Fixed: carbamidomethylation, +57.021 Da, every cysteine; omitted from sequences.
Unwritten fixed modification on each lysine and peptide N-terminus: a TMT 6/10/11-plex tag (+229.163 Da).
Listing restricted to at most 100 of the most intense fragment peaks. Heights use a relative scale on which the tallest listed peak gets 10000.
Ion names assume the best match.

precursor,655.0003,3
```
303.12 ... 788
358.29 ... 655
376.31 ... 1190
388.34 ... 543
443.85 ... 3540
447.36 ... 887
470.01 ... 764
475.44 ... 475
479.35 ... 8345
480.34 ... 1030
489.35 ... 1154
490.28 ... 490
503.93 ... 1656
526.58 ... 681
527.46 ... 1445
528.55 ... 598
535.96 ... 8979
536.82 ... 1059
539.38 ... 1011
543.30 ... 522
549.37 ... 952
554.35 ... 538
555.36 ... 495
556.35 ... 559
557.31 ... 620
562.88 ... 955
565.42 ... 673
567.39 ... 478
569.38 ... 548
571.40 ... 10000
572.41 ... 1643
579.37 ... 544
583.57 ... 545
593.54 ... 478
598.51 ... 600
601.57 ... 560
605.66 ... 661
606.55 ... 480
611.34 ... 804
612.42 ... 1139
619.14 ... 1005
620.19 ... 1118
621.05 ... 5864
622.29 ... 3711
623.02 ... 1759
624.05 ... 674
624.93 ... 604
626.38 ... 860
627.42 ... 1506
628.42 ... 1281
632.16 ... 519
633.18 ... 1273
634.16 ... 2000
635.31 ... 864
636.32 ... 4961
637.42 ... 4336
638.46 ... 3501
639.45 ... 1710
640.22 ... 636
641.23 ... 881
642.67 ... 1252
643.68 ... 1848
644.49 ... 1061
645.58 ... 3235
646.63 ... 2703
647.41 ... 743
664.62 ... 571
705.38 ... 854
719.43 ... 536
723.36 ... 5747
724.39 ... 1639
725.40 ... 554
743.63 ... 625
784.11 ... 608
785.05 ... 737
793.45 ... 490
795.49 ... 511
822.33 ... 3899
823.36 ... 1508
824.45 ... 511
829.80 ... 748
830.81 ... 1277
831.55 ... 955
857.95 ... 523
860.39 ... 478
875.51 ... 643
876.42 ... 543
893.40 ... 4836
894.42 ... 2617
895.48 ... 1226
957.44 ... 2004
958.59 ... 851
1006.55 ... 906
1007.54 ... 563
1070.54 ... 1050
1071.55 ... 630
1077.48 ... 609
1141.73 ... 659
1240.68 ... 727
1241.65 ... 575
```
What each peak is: y2+ at 303.12 | y4+ at 489.35 | y5+ at 636.32 | y6+ at 723.36 | y7+ at 822.33 | y8+ at 893.40 | y8++ at 447.36 | y9+ at 1006.55 | y9++ at 503.93 | y10+ at 1077.48 | y10++ at 539.38 | b1+ at 358.29 | b6++ at 443.85 | b7+ at 957.44 | b7++ at 479.35 | b8+ at 1070.54 | b8++ at 535.96 | b9+ at 1141.73 | b9++ at 571.40 | b10+ at 1240.68 | b10++ at 621.05 | b14++ at 830.81 | y6-H2O+ at 705.38 | b4-H2O+ at 626.38 | y4+ 13C at 490.28 | y7+ 13C at 823.36 | y8+ 13C at 894.42 | b7+ 13C at 958.59 | y9+ 13C at 1007.54 | b8+ 13C at 1071.55 | b10+ 13C at 1241.65
Rank 1: QTGQNQAIAVSM[Oxidation]DAQR [99%]
Modifications: oxidation on M12 | Elemental formula: C76[13C]4H136N25[15N]O29S | Intensity explained: 52% | Source protein: Gcp-like domain-containing protein (Synpcc7942_1459, Q31N80) | Location: 104-119 | Neutral mass: 1961.979 Da

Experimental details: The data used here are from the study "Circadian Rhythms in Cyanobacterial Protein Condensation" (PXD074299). The sample was taken from Synechococcus elongatus PCC 7942 = FACHB-805. Sample details: strain: PCC 7942; time: dawn; extract: soluble supernatant fraction. Enzyme used for proteolysis: trypsin. Fragmentation by CID; spectra measured on Orbitrap Fusion Lumos. MS2 resolution: low (0.5 m/z tolerance).